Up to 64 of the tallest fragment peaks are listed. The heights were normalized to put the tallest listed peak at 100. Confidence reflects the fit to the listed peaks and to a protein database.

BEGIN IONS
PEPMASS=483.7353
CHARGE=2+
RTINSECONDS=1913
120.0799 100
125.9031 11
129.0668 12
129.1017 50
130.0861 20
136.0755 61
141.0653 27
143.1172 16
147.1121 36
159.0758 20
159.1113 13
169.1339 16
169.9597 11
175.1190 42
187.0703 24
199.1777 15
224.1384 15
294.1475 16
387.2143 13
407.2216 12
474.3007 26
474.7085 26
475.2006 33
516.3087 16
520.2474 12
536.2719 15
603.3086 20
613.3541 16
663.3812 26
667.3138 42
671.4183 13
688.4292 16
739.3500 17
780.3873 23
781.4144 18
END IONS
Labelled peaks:
* 147.1121 = y1 +K
* 294.1475 = y2 +M(ox)
* 536.2719 = y4 +EL
* 667.3138 = y5 +M
* 780.3873 = y6 +L
* 187.0703 = b2 +AD
* 129.1017 = y1-H2O
* 130.0861 = y1-NH3
* 159.0758 = a2
Peptide matches:
1) ADLMELM(ox)K	0.99
Modifications: oxidation on M7
Monoisotopic mass: 965.4562 Da
Error: -0.1 ppm
Explained intensity: 29%
Backbone bonds with an ion: 5 of 7
From protein: UDP-Glucose Glycoprotein glucosylTransferase (uggt-1, Q9GPA0)
Residues: 1311-1318
Species: Caenorhabditis elegans
Neutral mass: 965.456 Da
Order not fixed by the main ion series: A1-D2, E5-L6

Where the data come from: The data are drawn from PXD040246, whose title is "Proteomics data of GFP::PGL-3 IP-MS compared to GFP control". The analysed material came from Caenorhabditis elegans. The proteins had been digested by trypsin. Spectra were acquired by HCD fragmentation; the instrument was Orbitrap Exploris 480.